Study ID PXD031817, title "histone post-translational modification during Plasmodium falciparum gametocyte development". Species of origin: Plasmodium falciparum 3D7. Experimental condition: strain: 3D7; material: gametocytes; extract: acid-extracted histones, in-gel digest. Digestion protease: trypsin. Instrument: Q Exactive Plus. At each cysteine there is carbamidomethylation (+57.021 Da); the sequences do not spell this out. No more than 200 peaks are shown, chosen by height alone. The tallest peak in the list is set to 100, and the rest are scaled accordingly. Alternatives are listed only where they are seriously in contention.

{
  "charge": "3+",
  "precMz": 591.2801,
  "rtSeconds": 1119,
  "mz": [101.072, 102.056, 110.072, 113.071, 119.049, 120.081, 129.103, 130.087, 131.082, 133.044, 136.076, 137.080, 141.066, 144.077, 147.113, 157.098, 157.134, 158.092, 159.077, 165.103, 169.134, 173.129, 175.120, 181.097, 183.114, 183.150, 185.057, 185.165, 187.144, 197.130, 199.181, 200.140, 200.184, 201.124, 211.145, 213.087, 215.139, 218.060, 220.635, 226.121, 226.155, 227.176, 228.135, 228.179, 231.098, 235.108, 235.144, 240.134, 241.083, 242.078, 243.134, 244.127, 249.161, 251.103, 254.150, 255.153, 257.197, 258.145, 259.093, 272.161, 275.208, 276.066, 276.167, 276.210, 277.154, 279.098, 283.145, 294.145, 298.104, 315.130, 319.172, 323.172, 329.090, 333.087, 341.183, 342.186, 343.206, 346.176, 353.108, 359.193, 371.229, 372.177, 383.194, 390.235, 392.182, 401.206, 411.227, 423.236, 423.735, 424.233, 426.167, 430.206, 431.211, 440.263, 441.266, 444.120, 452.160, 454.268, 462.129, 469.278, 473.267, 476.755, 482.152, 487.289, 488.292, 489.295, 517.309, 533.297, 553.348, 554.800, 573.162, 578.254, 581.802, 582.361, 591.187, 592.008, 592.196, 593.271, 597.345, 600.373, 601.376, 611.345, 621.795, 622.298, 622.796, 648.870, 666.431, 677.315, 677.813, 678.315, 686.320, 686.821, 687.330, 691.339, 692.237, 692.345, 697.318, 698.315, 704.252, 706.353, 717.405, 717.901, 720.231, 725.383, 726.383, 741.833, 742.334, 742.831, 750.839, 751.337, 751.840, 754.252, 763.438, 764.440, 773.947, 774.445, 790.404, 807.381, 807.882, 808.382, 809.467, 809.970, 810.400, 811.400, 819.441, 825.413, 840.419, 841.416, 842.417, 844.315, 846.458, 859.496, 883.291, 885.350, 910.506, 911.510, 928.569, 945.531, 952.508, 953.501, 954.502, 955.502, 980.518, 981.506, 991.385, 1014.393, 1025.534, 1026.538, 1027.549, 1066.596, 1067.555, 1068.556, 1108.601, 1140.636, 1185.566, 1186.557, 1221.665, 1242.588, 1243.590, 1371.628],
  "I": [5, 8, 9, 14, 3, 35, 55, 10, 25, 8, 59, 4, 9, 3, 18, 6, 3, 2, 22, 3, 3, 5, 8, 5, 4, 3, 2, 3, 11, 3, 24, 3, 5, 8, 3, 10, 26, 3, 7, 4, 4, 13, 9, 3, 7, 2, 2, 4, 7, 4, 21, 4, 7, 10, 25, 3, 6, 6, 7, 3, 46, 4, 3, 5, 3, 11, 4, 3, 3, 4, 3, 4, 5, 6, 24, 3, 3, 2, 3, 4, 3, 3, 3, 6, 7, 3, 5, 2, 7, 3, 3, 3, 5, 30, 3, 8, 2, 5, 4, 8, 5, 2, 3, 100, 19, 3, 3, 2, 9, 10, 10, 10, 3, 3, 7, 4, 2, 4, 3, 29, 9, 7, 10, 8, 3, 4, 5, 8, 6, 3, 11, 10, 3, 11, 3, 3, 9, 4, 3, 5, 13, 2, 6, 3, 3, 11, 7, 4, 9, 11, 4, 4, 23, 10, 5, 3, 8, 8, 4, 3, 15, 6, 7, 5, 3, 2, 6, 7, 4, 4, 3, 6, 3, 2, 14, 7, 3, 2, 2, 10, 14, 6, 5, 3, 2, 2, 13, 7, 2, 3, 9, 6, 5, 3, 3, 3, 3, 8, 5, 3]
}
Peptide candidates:
#1 GTLEEGCDFYLPDKK [0.99]
Modifications: only the fixed ones | Calculated monoisotopic mass: 1770.8135 Da | Mass error: +2.8 ppm | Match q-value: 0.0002 | Taxon: Plasmodium falciparum | Order not shown by the fragments: G1-T2
What each peak is:
- 102.056: immonium E
- 120.081: immonium F
- 129.103: y1-H2O
- 130.087: y1-NH3
- 131.082: a2
- 133.044: immonium C(cam)
- 136.076: immonium Y
- 137.080: immonium Y iso1
- 141.066: b2-H2O
- 147.113: y1
- 159.077: b2
- 183.150: LP-CO internal
- 187.144: TL-CO internal
- 197.130: TL-H2O internal
- 211.145: LP internal
- 213.087: PD internal
- 215.139: TL internal
- 218.060: GC internal
- 231.098: EE-CO internal
- 235.144: y4-H2O++
- 241.083: EE-H2O internal
- 243.134: LE internal
- 249.161: YL-CO internal
- 254.150: b3-H2O
- 255.153: b3-H2O iso1
- 257.197: y2-H2O
- 259.093: EE internal
- 272.161: b3
- 275.208: y2
- 276.066: CD internal
- 276.210: y2 iso1
- 277.154: YL internal
- 333.087: GCD internal
- 341.183: PDK internal
- 342.186: PDK internal iso1
- 372.177: LEE internal
- 383.194: b4-H2O
- 390.235: y3
- 401.206: b4
- 426.167: DFY internal
- 454.268: LPDK internal
- 462.129: EGCD internal
- 469.278: y4-H2O
- 487.289: y4
- 488.292: y4 iso1
- 489.295: y4 iso2
- 582.361: y5-H2O
- 600.373: y5
- 601.376: y5 iso1
- 621.795: y10++
- 622.298: y10++ iso1
- 622.796: y10++ iso2
- 677.315: y11-H2O++
- 677.813: y11-H2O++ iso1
- 678.315: y11-H2O++ iso2
- 686.320: y11++
- 686.821: y11++ iso1
- 741.833: y12-H2O++
- 742.334: y12-H2O++ iso1
- 742.831: y12-H2O++ iso2
- 750.839: y12++
- 751.337: y12++ iso1
- 751.840: y12++ iso2
- 763.438: y6
- 764.440: y6 iso1
- 807.381: y13++
- 807.882: y13++ iso1
- 808.382: y13++ iso2
- 844.315: b8-H2O
- 910.506: y7
- 911.510: y7 iso1
- 991.385: b9-H2O
- 1025.534: y8
- 1026.538: y8 iso1
- 1027.549: y8 iso2
- 1185.566: y9
- 1242.588: y10
- 1243.590: y10 iso1
- 1371.628: y11
Further peaks fit a co-eluting peptide: GVALHRPDVYLLPPAR/3 at m/z 592.01, with b2 157.098, y1 175.120, b3 228.135, y4 440.263, y5 553.348, y6 666.431, b8 846.458, y8 928.569, b9 945.531, y10 1140.636